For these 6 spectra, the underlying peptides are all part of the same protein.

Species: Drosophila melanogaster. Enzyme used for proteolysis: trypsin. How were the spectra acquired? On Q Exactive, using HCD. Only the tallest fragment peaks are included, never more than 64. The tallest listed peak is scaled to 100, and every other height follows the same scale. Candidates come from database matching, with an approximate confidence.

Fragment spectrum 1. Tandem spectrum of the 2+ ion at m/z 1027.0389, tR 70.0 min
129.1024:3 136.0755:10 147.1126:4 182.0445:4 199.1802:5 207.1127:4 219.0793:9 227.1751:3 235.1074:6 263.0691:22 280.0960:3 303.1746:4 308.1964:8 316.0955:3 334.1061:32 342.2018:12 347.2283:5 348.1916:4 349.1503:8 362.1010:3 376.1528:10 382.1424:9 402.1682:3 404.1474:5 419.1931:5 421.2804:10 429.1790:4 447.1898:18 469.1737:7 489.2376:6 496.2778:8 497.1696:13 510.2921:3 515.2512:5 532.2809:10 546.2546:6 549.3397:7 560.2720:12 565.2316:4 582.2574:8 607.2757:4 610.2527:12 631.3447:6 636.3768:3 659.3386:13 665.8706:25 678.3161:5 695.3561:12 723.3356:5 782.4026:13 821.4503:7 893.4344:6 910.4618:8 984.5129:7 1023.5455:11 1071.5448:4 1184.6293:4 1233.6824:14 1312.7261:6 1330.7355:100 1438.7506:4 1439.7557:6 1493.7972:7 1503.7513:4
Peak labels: 147.1126 = y(1) +K, 347.2283 = y(3) +SL, 510.2921 = y(4) +Y, 782.4026 = y(8), 910.4618 = y(9) +Q, 1023.5455 = y(10) +I, 1233.6824 = y(12) +PI, 1330.7355 = y(13) +P, 665.8706 = y(13)^2+, 1493.7972 = y(14) +Y, 227.1751 = b(2) +LL, 342.2018 = b(3) +D, 489.2376 = b(4) +M[Oxidation], 560.2720 = b(5) +A, 723.3356 = b(6) +Y, 129.1024 = y(1)-H2O, 893.4344 = y(9)-NH3, 1312.7261 = y(13)-H2O, 496.2778 = b(5)-CH4SO, 659.3386 = b(6)-CH4SO, 199.1802 = a(2), 532.2809 = a(5), 207.1127 = int AY-CO, 219.0793 = int M[Oxidation]A, 235.1074 = int AY, 263.0691 = int DM[Oxidation], 308.1964 = int PPI, 334.1061 = int DM[Oxidation]A, 349.1503 = int GGAY, 376.1528 = int LDM[Oxidation], 382.1424 = int M[Oxidation]AY, 421.2804 = int PPII, 447.1898 = int LDM[Oxidation]A, 497.1696 = int DM[Oxidation]AY, 549.3397 = int PPIIQ, 136.0755 = imm(Y)
Proposed sequence: LLDM[Oxidation]AYPPIIQSGGAYSLK (prob. 0.99)

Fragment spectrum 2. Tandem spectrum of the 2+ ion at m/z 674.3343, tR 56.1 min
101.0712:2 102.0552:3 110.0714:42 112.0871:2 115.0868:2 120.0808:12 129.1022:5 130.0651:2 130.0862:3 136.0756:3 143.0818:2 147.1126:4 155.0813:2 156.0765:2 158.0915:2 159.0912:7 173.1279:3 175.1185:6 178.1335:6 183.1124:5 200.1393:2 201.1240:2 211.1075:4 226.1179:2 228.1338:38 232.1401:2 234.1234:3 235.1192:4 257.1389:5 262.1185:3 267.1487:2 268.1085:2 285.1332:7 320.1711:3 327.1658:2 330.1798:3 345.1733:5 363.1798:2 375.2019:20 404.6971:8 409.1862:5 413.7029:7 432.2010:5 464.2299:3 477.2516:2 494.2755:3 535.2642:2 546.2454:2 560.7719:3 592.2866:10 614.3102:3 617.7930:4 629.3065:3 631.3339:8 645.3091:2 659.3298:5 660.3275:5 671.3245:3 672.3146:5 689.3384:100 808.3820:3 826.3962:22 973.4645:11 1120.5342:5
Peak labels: 175.1185 = y(1) +R, 232.1401 = y(2) +G, 363.1798 = y(3) +M, 464.2299 = y(4) +T, 535.2642 = y(5) +A, 592.2866 = y(6) +G, 689.3384 = y(7) +P, 345.1733 = y(7)^2+, 826.3962 = y(8) +H, 413.7029 = y(8)^2+, 973.4645 = y(9) +F, 1120.5342 = y(10) +F, 560.7719 = y(10)^2+, 617.7930 = y(11)^2+ +N, 228.1338 = b(2) +IN, 375.2019 = b(3) +F, 659.3298 = b(5) +FH, 158.0915 = y(1)-NH3, 671.3245 = y(7)-H2O, 672.3146 = y(7)-NH3, 808.3820 = y(8)-H2O, 404.6971 = y(8)-H2O^2+, 211.1075 = b(2)-NH3, 200.1393 = a(2), 631.3339 = a(5), 155.0813 = int PG, 226.1179 = int PGA, 234.1234 = int NF-CO, 235.1192 = int HP, 257.1389 = int FH-CO, 262.1185 = int NF, 285.1332 = int FH, 327.1658 = int PGAT, 409.1862 = int NFF, 432.2010 = int FFH, 546.2454 = int NFFH, 110.0714 = imm(H), 112.0871 = imm(R-NH3), 120.0808 = imm(F)
Proposed sequence: INFFHPGATMGR (prob. 0.99)

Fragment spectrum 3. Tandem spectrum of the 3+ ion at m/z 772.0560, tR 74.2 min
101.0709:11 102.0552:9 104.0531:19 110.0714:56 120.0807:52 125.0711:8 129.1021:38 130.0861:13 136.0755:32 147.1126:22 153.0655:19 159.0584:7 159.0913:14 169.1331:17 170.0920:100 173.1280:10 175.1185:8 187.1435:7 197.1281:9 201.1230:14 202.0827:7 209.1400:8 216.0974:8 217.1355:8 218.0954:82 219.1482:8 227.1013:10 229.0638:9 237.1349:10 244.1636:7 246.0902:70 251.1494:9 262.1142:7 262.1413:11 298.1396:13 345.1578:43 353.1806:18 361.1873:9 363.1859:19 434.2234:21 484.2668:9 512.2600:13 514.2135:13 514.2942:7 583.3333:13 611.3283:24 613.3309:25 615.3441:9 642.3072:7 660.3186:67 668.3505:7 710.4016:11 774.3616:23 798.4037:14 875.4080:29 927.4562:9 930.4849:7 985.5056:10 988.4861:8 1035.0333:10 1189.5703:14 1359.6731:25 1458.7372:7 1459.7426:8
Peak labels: 147.1126 = y(1) +K, 262.1413 = y(2) +D, 363.1859 = y(3) +T, 434.2234 = y(4) +A, 660.3186 = y(6) +PE, 774.3616 = y(7) +N, 875.4080 = y(8) +T, 988.4861 = y(9) +L, 1189.5703 = y(11) +SN, 1359.6731 = y(13) +GI, 1458.7372 = y(14) +V, 798.4037 = y(15)^2+ +H, 985.5056 = y(18)^2+ +FNL, 1035.0333 = y(19)^2+ +V, 246.0902 = b(2) +NM, 345.1578 = b(3) +V, 129.1021 = y(1)-H2O, 130.0861 = y(1)-NH3, 642.3072 = y(6)-H2O, 229.0638 = b(2)-NH3, 218.0954 = a(2), 173.1280 = int IS-CO, 201.1230 = int IS, 202.0827 = int SN, 209.1400 = int HV-CO, 216.0974 = int TN, 227.1013 = int PE, 237.1349 = int HV, 251.1494 = int LH, 298.1396 = int PEA, 361.1873 = int VFN, 512.2600 = int FNLH, 514.2135 = int PEATD, 102.0552 = imm(E), 104.0531 = imm(M), 110.0714 = imm(H), 120.0807 = imm(F), 1459.7426 = y(14) isotope
Proposed sequence: NMVFNLHVGISNLTNPEATDK (prob. 0.99)

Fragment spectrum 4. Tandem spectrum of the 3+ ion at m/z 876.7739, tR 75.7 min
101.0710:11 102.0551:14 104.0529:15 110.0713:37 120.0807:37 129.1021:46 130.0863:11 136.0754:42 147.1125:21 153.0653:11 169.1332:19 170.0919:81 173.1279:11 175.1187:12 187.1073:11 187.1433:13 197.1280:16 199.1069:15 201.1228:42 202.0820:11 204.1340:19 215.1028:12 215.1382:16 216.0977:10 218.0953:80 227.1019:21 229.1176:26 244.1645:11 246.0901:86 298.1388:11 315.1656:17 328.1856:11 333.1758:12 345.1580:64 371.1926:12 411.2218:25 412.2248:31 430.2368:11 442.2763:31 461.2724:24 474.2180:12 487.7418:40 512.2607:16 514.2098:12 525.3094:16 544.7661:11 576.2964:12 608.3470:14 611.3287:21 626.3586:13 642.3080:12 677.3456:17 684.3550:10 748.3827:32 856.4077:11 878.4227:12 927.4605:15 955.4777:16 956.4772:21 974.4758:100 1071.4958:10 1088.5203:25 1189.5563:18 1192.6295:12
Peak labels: 147.1125 = y(1) +K, 204.1340 = y(2) +G, 333.1758 = y(3) +E, 461.2724 = y(4) +K, 576.2964 = y(5) +D, 677.3456 = y(6) +T, 748.3827 = y(7) +A, 974.4758 = y(9) +PE, 487.7418 = y(9)^2+, 1088.5203 = y(10) +N, 544.7661 = y(10)^2+, 1189.5563 = y(11) +T, 246.0901 = b(2) +NM, 345.1580 = b(3) +V, 856.4077 = b(7), 955.4777 = b(8) +V, 129.1021 = y(1)-H2O, 130.0863 = y(1)-NH3, 187.1073 = y(2)-NH3, 315.1656 = y(3)-H2O, 1071.4958 = y(10)-NH3, 474.2180 = b(4)-H2O, 218.0953 = a(2), 173.1279 = int IS-CO, 187.1433 = int LT-CO, 197.1280 = int LT-H2O, 199.1069 = int PE-CO, 201.1228 = int IS, 202.0820 = int SN, 215.1382 = int LT, 216.0977 = int TN, 227.1019 = int PE, 298.1388 = int PEA, 512.2607 = int FNLH, 514.2098 = int PEATD, 642.3080 = int PEATDK, 102.0551 = imm(E), 104.0529 = imm(M), 110.0713 = imm(H), 120.0807 = imm(F)
Proposed sequence: NMVFNLHVGISNLTNPEATDKEGK (prob. 0.99)

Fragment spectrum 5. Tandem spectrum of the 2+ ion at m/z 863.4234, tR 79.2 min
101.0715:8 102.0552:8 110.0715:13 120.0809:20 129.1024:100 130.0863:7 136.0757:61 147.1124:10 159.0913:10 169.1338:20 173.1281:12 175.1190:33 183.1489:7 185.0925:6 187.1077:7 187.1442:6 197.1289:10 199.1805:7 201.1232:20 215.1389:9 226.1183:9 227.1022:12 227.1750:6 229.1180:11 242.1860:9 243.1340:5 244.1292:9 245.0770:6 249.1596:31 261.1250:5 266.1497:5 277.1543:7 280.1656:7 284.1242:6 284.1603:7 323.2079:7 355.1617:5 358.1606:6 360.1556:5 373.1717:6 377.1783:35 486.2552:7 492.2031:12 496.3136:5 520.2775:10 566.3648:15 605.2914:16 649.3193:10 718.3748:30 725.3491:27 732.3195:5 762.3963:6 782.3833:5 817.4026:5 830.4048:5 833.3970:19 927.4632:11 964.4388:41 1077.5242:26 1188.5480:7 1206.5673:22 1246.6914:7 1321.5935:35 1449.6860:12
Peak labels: 175.1190 = y(1) +R, 377.1783 = y(3) +SD, 492.2031 = y(4) +D, 605.2914 = y(5) +I, 718.3748 = y(6) +I, 833.3970 = y(7) +D, 964.4388 = y(8) +M, 1077.5242 = y(9) +I, 1206.5673 = y(10) +E, 1321.5935 = y(11) +D, 1449.6860 = y(12) +K, 725.3491 = y(12)^2+, 277.1543 = b(2) +YL, 520.2775 = b(4) +KD, 649.3193 = b(5) +E, 762.3963 = b(6) +I, 360.1556 = y(3)-NH3, 1188.5480 = y(10)-H2O, 249.1596 = a(2), 199.1805 = int II-CO, 201.1232 = int DI-CO, 215.1389 = int EI-CO, 227.1750 = int II, 229.1180 = int DI, 242.1860 = int LK, 243.1340 = int EI, 244.1292 = int KD, 245.0770 = int DE, 355.1617 = int KDE-H2O, 358.1606 = int DEI, 373.1717 = int KDE, 486.2552 = int LKDE, 102.0552 = imm(E), 136.0757 = imm(Y)
Proposed sequence: YLKDEIMDIIDSDR (prob. 0.99)

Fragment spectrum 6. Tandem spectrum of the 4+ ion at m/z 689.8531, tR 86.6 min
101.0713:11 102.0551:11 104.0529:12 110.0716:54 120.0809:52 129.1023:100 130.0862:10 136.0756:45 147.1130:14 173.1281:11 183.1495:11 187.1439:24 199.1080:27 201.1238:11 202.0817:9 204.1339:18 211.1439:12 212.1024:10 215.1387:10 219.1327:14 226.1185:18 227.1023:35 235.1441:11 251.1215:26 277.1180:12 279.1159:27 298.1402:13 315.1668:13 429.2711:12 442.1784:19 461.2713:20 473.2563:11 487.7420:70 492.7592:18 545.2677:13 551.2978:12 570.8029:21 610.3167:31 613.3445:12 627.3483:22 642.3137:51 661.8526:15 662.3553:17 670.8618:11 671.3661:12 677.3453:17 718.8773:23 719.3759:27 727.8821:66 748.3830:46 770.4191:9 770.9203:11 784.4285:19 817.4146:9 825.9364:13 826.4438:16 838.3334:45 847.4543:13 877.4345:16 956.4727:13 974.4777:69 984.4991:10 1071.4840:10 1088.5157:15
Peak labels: 147.1130 = y(1) +K, 204.1339 = y(2) +G, 461.2713 = y(4) +KE, 677.3453 = y(6) +TD, 748.3830 = y(7) +A, 877.4345 = y(8) +E, 974.4777 = y(9) +P, 487.7420 = y(9)^2+, 1088.5157 = y(10) +N, 473.2563 = b(4), 847.4543 = b(7) +FNL, 984.4991 = b(8) +H, 492.7592 = b(8)^2+, 570.8029 = b(10)^2+ +VG, 627.3483 = b(11)^2+ +I, 670.8618 = b(12)^2+ +S, 727.8821 = b(13)^2+ +N, 784.4285 = b(14)^2+ +L, 129.1023 = y(1)-H2O, 130.0862 = y(1)-NH3, 315.1668 = y(3)-H2O, 956.4727 = y(9)-H2O, 1071.4840 = y(10)-NH3, 226.1185 = b(2)-NH3, 661.8526 = b(12)-H2O^2+, 662.3553 = b(12)-NH3^2+, 718.8773 = b(13)-H2O^2+, 719.3759 = b(13)-NH3^2+, 825.9364 = b(15)-H2O^2+, 826.4438 = b(15)-NH3^2+, 173.1281 = int IS-CO, 187.1439 = int LT-CO, 199.1080 = int PE-CO, 201.1238 = int IS, 202.0817 = int SN, 212.1024 = int NP, 215.1387 = int LT, 227.1023 = int PE, 298.1402 = int PEA, 642.3137 = int PEATDK, 102.0551 = imm(E), 104.0529 = imm(M), 110.0716 = imm(H), 120.0809 = imm(F), 671.3661 = b(12)^2+ isotope
Proposed sequence: KNMVFNLHVGISNLTNPEATDKEGK (prob. 0.99)

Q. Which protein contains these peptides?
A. FACT complex subunit spt16 (dre4, Q8IRG6).

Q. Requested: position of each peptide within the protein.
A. YLKDEIMDIIDSDR (198-211), LLDMAYPPIIQSGGAYSLK (239-257), KNMVFNLHVGISNLTNPEATDKEGK (374-398), NMVFNLHVGISNLTNPEATDK (375-395), NMVFNLHVGISNLTNPEATDKEGK (375-398), INFFHPGATMGR (576-587).

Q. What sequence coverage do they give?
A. Out of 1083 residues, 70; that is 6%.